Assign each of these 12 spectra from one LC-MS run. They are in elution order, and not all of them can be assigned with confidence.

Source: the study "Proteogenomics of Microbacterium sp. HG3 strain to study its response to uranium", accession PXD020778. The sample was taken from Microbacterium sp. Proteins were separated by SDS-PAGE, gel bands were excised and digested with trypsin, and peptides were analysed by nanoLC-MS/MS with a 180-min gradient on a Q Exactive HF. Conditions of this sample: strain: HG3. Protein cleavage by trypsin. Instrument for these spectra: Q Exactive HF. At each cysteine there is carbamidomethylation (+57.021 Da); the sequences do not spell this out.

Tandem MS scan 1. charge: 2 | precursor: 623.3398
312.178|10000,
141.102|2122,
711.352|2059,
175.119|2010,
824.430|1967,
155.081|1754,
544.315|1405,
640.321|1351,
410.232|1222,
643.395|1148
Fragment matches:
- a2, 141.102
- internal PG, 155.081
- y1, 175.119
- y2, 312.178
- y6, 640.321
- y7, 711.352
- y8, 824.430
Proposed peptide: APGPVLAAAADHR (fairly high, 90%)
PTMs: none
Calculated monoisotopic mass: 1244.6626 Da
Explained intensity: 85%
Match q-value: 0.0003
From protein: N-acetylglucosamine-6-phosphate deacetylase (nagA, A0AAD3ZYK9)
Protein positions: 238-250

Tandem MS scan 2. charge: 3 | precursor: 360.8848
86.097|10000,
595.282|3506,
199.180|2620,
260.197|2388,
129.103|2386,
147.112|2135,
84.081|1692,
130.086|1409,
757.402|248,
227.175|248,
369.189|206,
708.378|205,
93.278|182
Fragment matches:
- K-NH3 immonium, 84.081
- L/I immonium, 86.097
- y1-H2O, 129.103
- y1-NH3, 130.086
- y1, 147.112
- a2, 199.180
- b2, 227.175
- y2, 260.197
- internal RPD, 369.189
- internal PERPD, 595.282
Proposed peptide: ILPERPDLK (fairly high, 90%)
PTMs: none
Calculated monoisotopic mass: 1079.6339 Da
Explained intensity: 98%
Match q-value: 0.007
From protein: ATP-dependent RNA helicase HrpA (hrpA, A0ACD4B3C7)
Protein positions: 148-156

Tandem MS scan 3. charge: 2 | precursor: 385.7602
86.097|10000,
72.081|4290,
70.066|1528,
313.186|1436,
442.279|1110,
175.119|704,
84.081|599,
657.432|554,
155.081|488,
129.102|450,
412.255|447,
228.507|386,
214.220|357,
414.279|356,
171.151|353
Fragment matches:
- V immonium, 72.081
- K-NH3 immonium, 84.081
- L/I immonium, 86.097
- y1-H2O, 129.102
- b4, 313.186
- b5, 412.255
- y7, 657.432
Proposed peptide: IGAAVLVK (fairly high, 90%)
PTMs: none
Calculated monoisotopic mass: 769.5062 Da
Explained intensity: 77%
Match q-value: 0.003

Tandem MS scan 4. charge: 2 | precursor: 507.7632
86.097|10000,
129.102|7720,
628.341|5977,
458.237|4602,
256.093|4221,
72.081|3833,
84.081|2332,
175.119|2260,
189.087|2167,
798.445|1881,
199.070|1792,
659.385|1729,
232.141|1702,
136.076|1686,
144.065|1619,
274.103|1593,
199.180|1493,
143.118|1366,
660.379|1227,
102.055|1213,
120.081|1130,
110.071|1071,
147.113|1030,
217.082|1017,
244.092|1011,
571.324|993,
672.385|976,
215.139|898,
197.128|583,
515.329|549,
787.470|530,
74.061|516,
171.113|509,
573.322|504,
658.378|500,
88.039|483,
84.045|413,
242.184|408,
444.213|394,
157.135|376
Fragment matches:
- T immonium, 74.061
- E-H2O immonium, 84.045
- L/I immonium, 86.097
- a1, 88.039
- E immonium, 102.055
- internal GL-CO, 143.118
- internal GL, 171.113
- y1, 175.119
- a2, 189.087
- b2-H2O, 199.070
- b2, 217.082
- y2, 232.141
- b3-H2O, 256.093
- b3, 274.103
- b5, 444.213
- y4, 458.237
- y5, 571.324
- y6, 628.341
- y8, 798.445
Proposed peptide: DTGLGLPEGR (high, 99%)
PTMs: none
Calculated monoisotopic mass: 1013.5142 Da
Explained intensity: 58%
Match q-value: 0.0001

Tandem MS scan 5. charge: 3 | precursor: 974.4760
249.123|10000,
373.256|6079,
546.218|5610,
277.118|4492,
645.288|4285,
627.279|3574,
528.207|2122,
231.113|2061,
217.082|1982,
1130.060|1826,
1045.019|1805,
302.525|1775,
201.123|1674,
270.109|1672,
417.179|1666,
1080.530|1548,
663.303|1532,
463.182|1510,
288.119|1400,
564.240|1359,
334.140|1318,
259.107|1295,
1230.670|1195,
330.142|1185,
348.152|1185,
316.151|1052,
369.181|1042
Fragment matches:
- internal TV, 201.123
- internal DT, 217.082
- a2, 249.123
- b2-H2O, 259.107
- internal ADT-H2O, 270.109
- b2, 277.118
- internal ADT, 288.119
- internal DTV, 316.151
- b3-H2O, 330.142
- internal FAD, 334.140
- b3, 348.152
- y3, 373.256
- b4, 463.182
- b5-H2O, 546.218
- b5, 564.240
- b6-H2O, 645.288
- b6, 663.303
- y18++, 1045.019
- y19++, 1080.530
- y20++, 1130.060
Proposed peptide: EFADTVVAPQAYEADRTHTLSMDVVR (fairly high, 90%)
PTMs: none
Calculated monoisotopic mass: 2920.4025 Da
Explained intensity: 80%
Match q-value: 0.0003

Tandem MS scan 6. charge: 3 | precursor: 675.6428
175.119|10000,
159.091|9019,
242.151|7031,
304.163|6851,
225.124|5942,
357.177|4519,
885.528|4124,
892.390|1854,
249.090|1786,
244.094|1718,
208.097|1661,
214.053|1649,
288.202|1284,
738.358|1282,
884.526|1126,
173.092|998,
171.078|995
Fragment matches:
- W immonium, 159.091
- y1, 175.119
- b2-NH3, 225.124
- b2, 242.151
- internal QD, 244.094
- y2, 304.163
- b3, 357.177
- y14++, 892.390
Proposed peptide: LQDWWTDADRSAFEER (fairly high, 90%)
PTMs: none
Calculated monoisotopic mass: 2023.9024 Da
Explained intensity: 76%
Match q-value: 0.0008

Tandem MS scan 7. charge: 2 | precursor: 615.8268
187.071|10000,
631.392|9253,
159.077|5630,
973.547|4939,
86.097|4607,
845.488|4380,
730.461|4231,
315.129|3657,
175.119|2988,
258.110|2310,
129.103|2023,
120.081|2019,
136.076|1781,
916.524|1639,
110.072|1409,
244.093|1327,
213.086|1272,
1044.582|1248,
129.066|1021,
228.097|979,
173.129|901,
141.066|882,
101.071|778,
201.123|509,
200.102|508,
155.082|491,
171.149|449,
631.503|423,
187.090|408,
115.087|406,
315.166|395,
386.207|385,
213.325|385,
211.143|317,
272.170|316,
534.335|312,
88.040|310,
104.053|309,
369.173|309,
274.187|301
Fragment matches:
- L/I immonium, 86.097
- a1, 88.040
- internal AG-CO, 101.071
- F immonium, 120.081
- internal AG, 129.066
- a2, 159.077
- y1, 175.119
- b2, 187.071
- internal AAG, 200.102
- internal PL, 211.143
- internal GAD, 244.093
- b3, 258.110
- y2, 274.187
- b4, 315.129
- y4, 534.335
- y5, 631.392
- y6, 730.461
- y7, 845.488
- y8, 916.524
- y9, 973.547
- y10, 1044.582
Proposed peptide: DAAGADVPLFVR (high, 99%)
PTMs: none
Calculated monoisotopic mass: 1229.6404 Da
Explained intensity: 81%
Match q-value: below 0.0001

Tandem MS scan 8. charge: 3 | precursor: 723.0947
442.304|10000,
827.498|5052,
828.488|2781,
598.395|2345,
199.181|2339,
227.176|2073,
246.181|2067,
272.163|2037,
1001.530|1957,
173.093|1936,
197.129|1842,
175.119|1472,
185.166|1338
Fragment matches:
- internal TA, 173.093
- internal VP, 197.129
- internal II-CO, 199.181
- internal II, 227.176
- y2, 246.181
- y4, 442.304
- y6, 598.395
- y9, 827.498
- b11, 1001.530
Proposed peptide: VGTVNVSTTAAIIIGATGVPVVK (low, 60%)

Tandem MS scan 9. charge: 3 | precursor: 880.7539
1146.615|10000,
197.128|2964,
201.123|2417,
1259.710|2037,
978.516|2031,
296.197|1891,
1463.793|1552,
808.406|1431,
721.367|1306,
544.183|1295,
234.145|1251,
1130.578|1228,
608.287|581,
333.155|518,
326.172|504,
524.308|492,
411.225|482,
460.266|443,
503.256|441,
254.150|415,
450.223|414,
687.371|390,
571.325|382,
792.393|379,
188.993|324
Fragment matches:
- a2, 201.123
- y2, 234.145
- internal PVV, 296.197
- b3, 326.172
- y4, 450.223
- b5, 524.308
- internal PCNGD, 544.183
- y6, 608.287
- b6, 687.371
- y7, 721.367
- y8, 808.406
- y10, 978.516
Proposed peptide: DIPVVYFDAPCNGDVGLSLSATDSK (fairly high, 90%)
PTMs: only the fixed ones
Calculated monoisotopic mass: 2639.2425 Da
Explained intensity: 40%
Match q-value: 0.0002

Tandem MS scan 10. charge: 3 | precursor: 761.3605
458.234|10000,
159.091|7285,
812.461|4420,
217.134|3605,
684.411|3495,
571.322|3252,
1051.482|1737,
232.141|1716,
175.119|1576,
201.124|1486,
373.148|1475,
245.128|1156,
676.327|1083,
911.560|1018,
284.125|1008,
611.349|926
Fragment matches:
- W immonium, 159.091
- y1, 175.119
- y2, 232.141
- internal PEG, 284.125
- b3, 373.148
- y4, 458.234
- y5, 571.322
- y6, 684.411
- y7, 812.461
Proposed peptide: DAWQSAYGDETFVQLLPEGR (fairly high, 90%)
PTMs: none
Calculated monoisotopic mass: 2281.0651 Da
Explained intensity: 76%
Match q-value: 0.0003

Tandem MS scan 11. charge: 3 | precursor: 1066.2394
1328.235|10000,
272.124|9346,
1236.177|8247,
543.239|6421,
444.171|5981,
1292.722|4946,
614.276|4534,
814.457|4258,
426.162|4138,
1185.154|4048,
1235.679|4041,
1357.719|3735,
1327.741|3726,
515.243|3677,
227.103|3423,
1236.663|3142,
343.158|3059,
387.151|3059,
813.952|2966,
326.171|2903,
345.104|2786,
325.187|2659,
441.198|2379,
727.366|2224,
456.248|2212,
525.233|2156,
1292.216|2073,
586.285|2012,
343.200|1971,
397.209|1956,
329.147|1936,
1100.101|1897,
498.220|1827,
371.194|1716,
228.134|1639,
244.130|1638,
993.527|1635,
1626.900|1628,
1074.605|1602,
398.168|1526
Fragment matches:
- internal GVA, 228.134
- a3, 244.130
- b3, 272.124
- internal DGVA, 343.158
- internal ALTG, 343.200
- internal VDGV, 371.194
- b4, 387.151
- b5-H2O, 426.162
- b5, 444.171
- a6, 515.243
- b6-H2O, 525.233
- b6, 543.239
- a7, 586.285
- b7, 614.276
- b8, 727.366
- y15++, 813.952
- y15++ 13C, 814.457
- y10, 1074.605
- y21++, 1100.101
- y23++, 1185.154
- y24++, 1235.679
- y24++ 13C, 1236.177
- y25++, 1292.216
- y25++ 13C, 1292.722
- y26++, 1327.741
- y26++ 13C, 1328.235
- y13, 1357.719
- y15, 1626.900
Proposed peptide: GDVDGVALTGITLATADLRPGEAFVAIQGVNR (fairly high, 90%)
PTMs: none
Calculated monoisotopic mass: 3195.6888 Da
Explained intensity: 79%
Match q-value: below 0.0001

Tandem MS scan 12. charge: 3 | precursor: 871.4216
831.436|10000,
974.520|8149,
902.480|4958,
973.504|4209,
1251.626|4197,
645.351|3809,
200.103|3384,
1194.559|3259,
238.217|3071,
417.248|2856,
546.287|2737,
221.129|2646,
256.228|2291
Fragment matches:
- internal GAA, 200.103
- a2, 221.129
- y3, 417.248
- y4, 546.287
- y5, 645.351
- y6, 831.436
- y7, 902.480
- y8, 973.504
Proposed peptide: TFGAAPSYDTPAM[Oxidation]AELAAWVEEIR (fairly high, 90%)
PTMs: oxidation on M13
Calculated monoisotopic mass: 2611.2265 Da
Explained intensity: 62%
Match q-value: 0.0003